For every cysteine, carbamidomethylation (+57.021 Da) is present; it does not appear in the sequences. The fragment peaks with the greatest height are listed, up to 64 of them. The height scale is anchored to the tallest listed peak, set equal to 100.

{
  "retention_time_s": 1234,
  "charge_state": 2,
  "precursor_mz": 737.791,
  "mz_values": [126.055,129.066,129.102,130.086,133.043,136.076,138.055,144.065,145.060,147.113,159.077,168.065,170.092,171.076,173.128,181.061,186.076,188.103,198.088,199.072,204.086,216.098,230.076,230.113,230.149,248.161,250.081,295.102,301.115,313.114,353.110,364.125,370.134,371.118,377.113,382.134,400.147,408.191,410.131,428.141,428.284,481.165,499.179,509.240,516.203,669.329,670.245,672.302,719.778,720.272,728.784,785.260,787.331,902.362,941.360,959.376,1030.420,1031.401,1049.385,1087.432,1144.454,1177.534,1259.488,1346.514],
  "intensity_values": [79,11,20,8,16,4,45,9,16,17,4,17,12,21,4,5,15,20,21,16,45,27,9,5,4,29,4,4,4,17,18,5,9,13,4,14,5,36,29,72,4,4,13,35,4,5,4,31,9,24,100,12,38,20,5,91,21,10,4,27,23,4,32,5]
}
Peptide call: QSN(+0.98)GGAGDDYTCTK
Confidence in the match: 0.99
Formula: C57H87N17O27S; Monoisotopic mass: 1473.5678 Da; Intensity explained: 66%; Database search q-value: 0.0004; Protein match: VSP (GL50803_00116477, A8BSC1); Position in protein: 423-436
Annotated peaks:
- GA internal, 129.07
- y1-18, 129.10
- y1-17, 130.09
- imm. C(cam), 133.04
- imm. Y, 136.08
- y1, 147.11
- a2, 188.10
- b2-18, 198.09
- b2-17, 199.07
- b2, 216.10
- N(+0.98)GG internal, 230.08
- y2-18, 230.15
- y2, 248.16
- N(+0.98)GGA internal, 301.12
- b3-18, 313.11
- b4-18, 370.13
- b4-17, 371.12
- y3, 408.19
- b5-17, 428.14
- b6-17, 499.18
- y4, 509.24
- b6, 516.20
- b8-18, 670.25
- y5, 672.30
- precursor-18^2+, 728.78
- b9-18, 785.26
- y6, 787.33
- y7, 902.36
- y8-18, 941.36
- y8, 959.38
- y9, 1030.42
- b11-18, 1049.39
- y10, 1087.43
- y11, 1144.45
- y12, 1259.49
- y13, 1346.51

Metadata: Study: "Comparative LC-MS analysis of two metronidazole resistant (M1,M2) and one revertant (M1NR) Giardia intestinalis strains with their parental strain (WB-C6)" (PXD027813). The material is from Giardia lamblia ATCC 50803. The sample: material: trophozoite cells; medium: TYI-S-33; strain: WB-C6; genotype: parental, metronidazole sensitive. Protease used: trypsin. Acquisition: HCD on Q Exactive Plus.